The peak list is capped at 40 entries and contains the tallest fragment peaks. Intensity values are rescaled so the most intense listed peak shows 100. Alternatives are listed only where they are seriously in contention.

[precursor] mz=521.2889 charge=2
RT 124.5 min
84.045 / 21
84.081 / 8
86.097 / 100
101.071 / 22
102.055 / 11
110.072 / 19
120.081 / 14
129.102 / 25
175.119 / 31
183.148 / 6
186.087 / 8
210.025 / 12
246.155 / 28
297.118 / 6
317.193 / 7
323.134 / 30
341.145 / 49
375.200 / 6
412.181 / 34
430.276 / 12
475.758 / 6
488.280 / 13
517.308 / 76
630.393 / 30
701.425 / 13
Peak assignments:
* 175.119 = y1+ +R
* 246.155 = y2+ +A
* 317.193 = y3+ +A
* 430.276 = y4+ +L
* 517.308 = y5+ +S
* 630.393 = y6+ +L
* 701.425 = y7+ +A
* 341.145 = b3+ +[-17.0265]-QTQ
* 412.181 = b4+ +A
* 323.134 = b3-H2O+
* 84.045 = a1+
* 86.097 = L/I immonium
* 101.071 = Q immonium
Best hit: [-17.0265]-QTQALSLAAR
Probability correct: 99%
Elemental formula: C44H76N14O15 | Calculated monoisotopic mass: 1040.5615 Da | Precursor mass error: +1.7 ppm | Protein: NAD-specific glutamate dehydrogenase (gdhB, Q88L55) | Neutral mass: 1040.563 Da | Stretches of unproven order: Q1-Q3

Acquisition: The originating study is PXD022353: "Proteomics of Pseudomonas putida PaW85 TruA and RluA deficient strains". Sample origin: Pseudomonas putida KT2440. Conditions of this sample: strain: PaW85 (KT2440 isogenic); material: whole cells; genotype: truA deletion; medium: M9 glucose + casamino acids; time: mid-log phase. The protein sample was treated with trypsin for digestion. The instrument was LTQ Orbitrap XL.